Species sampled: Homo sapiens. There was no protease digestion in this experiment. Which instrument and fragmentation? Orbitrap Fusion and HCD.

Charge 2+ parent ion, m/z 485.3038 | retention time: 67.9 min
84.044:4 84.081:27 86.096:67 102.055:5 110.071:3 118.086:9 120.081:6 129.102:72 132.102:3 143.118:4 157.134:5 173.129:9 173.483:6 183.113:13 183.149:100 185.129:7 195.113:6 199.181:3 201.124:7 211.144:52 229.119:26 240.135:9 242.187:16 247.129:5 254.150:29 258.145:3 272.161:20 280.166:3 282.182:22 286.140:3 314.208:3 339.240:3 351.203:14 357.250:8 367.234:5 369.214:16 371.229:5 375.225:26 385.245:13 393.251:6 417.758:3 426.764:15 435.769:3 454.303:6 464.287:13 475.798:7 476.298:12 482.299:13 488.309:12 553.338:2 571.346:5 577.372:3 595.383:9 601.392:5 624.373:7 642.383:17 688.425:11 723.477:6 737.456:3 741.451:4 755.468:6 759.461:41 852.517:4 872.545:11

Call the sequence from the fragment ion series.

With a charge of 2+, the precursor at m/z 485.3038 amounts to 968.593 Da as a neutral molecule.

Reading the y ions from the C-terminus, with water plus a proton (19.018) as the start:
y1 118.086: +99.068 = V
y2 247.129: +129.043 = E
y3 375.225: +128.096 = K
y4 488.309: +113.084 = L/I
y5 601.392: +113.083 = L/I
y6 688.425: +87.033 = S
y7 759.461: +71.036 = A
y8 872.545: +113.084 = L/I
Intact peptide (MH+) less the final y ion: 97.06 = P

b series (read from the N-terminus; start 1.007, a proton):
b2 211.144: +210.137 = perhaps L/I + P (order unknown)
b3 282.182: +71.038 = A
b4 369.214: +87.032 = S
b5 482.299: +113.085 = L/I
b6 595.383: +113.084 = L/I
b7 723.477: +128.094 = K
b8 852.517: +129.040 = E
What remains between the final b ion and the whole peptide (MH+, less water)? 99.07 = V

Matched to PLASIIKEV, 968.591 Da calc. The steps do not tell L from I, so the letters chosen there are not shown by the ladders.

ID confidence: 99%
Ions assigned:
* 183.15 = a2
* 86.10 = L/I immonium
* 211.14 = b2
* 759.46 = y7
* 254.15 = int(LAS-H2O)
* 84.08 = K-NH3 immonium
* 375.23 = y3
* 229.12 = y2-H2O
* 282.18 = b3
* 272.16 = int(LAS)
* 242.19 = int(IK)
* 369.21 = b4
* 426.76 = b8²⁺
* 351.20 = b4-H2O
* 385.25 = int(LASI)
* 183.11 = int(SI-H2O)
* 464.29 = b5-H2O
* 482.30 = b5
* 488.31 = y4
* 476.30 = parent-H2O²⁺
* 872.55 = y8
* 688.43 = y6
* 118.09 = y1
* 173.13 = int(SI-CO)
* 595.38 = b6
* 240.14 = int(KE-H2O)
* 185.13 = int(LA)
* 201.12 = int(SI)
* 723.48 = b7
* 454.30 = a5
* 601.39 = y5
* 157.13 = int(LA-CO)
* 247.13 = y2
* 371.23 = y7-H2O²⁺
* 102.06 = E immonium
* 84.04 = E-H2O immonium
* 852.52 = b8
* 741.45 = y7-H2O
* 417.76 = b8-H2O²⁺
* 314.21 = int(SII)
* 258.15 = int(KE)
* 577.37 = b6-H2O